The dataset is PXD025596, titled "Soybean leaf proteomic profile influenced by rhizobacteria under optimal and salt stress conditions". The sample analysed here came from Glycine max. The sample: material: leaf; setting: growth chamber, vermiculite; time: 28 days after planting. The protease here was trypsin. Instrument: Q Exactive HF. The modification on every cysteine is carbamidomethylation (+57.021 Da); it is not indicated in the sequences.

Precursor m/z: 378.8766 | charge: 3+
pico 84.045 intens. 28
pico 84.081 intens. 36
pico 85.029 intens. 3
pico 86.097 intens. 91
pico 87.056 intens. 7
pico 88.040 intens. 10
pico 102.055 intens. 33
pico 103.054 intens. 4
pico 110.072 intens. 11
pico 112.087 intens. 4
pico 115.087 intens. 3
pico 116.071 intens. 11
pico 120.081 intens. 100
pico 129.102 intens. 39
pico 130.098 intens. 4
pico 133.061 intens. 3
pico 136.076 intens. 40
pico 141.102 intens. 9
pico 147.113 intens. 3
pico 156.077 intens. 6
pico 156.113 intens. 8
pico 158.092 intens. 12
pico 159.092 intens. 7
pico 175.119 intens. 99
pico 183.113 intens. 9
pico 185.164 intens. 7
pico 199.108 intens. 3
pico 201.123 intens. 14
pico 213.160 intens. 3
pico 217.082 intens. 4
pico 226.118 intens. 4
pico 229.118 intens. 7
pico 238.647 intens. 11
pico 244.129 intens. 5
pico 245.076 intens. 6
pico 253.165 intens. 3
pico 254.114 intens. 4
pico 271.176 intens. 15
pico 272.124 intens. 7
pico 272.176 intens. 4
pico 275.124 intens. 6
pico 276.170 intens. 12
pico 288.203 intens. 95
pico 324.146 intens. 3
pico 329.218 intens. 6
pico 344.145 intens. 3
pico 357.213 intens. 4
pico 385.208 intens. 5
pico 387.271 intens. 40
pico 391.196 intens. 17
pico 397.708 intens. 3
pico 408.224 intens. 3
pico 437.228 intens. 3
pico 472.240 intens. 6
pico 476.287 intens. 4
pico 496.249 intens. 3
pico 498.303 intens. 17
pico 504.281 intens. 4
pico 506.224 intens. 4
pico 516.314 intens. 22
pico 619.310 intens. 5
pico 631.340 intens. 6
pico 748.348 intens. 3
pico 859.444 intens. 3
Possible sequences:
1) FKDIDEVIR, 98%
Chemical formula: C51H83N13O16 | Error: -0.1 ppm | Bond coverage: 7 of 8 | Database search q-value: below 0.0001 | Measured neutral mass: 1133.608 Da | Stretches of unproven order: F1-K2
Labelled peaks:
84.045  imm(E-H2O)
84.081  imm(K-NH3)
86.097  imm(L/I)
88.040  imm(D)
102.055  imm(E)
112.087  imm(R-NH3)
120.081  imm(F)
158.092  y1-NH3
175.119  y1
185.164  int(VI-CO)
201.123  int(DI-CO)
213.160  int(VI)
217.082  int(DE-CO)
229.118  int(DI)
244.129  b4-NH3 2+
245.076  int(DE)
271.176  y2-NH3
276.170  b2
288.203  y2
344.145  int(DID)
357.213  int(KDI)
387.271  y3
391.196  b3
472.240  b8-NH3 2+
476.287  a4
498.303  y4-H2O
504.281  b4
516.314  y4
619.310  b5
631.340  y5
748.348  b6
859.444  y7